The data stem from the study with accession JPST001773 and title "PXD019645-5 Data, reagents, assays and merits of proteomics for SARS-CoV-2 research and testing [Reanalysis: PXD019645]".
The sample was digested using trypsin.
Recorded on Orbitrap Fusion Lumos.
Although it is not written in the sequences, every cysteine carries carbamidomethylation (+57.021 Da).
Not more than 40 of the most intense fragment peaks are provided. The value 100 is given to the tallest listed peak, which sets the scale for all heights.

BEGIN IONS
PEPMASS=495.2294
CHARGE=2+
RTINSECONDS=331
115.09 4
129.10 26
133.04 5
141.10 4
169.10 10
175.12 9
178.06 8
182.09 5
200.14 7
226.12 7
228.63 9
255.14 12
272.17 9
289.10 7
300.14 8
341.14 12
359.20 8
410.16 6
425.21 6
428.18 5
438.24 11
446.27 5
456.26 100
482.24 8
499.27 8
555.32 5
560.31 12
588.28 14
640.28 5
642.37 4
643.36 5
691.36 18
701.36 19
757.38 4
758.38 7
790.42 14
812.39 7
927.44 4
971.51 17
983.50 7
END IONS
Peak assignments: y5 (701.36), y4 (588.28), y1 (175.12), b2 (289.10), y6-NH3 (812.39), y3 (425.21), a1 (133.04)
Potential peptides: {"CQLYYSR": "high"}
Molecular formula: C43H64N12O13S; Calculated monoisotopic mass: 988.4437 Da; Mass error: +0.6 ppm; Bonds covered: 4 of 6; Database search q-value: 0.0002; Order taken from the database: C1-Q2, Y5-S6